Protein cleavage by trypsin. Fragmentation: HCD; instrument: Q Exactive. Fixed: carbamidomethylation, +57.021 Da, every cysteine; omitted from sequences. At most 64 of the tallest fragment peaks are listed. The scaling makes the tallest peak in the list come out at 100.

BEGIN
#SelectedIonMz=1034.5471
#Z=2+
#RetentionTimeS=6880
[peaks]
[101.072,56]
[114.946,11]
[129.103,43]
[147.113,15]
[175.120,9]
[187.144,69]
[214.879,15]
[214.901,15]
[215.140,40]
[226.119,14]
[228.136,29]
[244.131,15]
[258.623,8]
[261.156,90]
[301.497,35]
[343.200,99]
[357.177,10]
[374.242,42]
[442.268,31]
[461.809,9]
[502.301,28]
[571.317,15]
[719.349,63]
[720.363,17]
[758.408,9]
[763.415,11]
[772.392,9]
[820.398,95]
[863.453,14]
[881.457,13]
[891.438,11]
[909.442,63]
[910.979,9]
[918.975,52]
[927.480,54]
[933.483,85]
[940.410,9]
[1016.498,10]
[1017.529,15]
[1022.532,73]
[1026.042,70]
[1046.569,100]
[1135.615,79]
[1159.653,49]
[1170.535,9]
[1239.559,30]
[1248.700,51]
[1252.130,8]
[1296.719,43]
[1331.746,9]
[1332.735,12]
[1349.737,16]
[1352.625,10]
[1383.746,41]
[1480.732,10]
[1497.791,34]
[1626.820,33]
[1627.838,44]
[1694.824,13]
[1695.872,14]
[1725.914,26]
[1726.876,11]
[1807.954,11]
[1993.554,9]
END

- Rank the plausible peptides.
  1. TIQVENSHIILTGCGALNK	0.99

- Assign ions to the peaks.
  101.072,imm(Q)
129.103,y1-H2O+
147.113,y1+
187.144,a2+
215.140,b2+
228.136,internal QV
244.131,y2-NH3+
261.156,y2+
343.200,b3+
357.177,internal QVE
374.242,y3+
442.268,b4+
502.301,y5+
571.317,b5+
719.349,y7+
772.392,b7+
820.398,y8+
863.453,y16++
881.457,a8+
891.438,b8-H2O+
909.442,b8+
918.975,y17-NH3++
927.480,y17++
933.483,y9+
1022.532,b9+
1026.042,prec-NH3++
1046.569,y10+
1135.615,b10+
1159.653,y11+
1248.700,b11+
1296.719,y12+
1331.746,b12-H2O+
1332.735,b12-NH3+
1349.737,b12+
1383.746,y13+
1497.791,y14+
1626.820,y15+
1725.914,y16+
1807.954,b17+

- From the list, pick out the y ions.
  y1, y2, y3, y5, y7, y8, y9, y10, y11, y12, y13, y14, y15, y16 and y17.

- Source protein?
  Acetyl-CoA carboxylase (ACAC, P11029, Gallus gallus), residues 1815 to 1833 (shared; other genes: 1).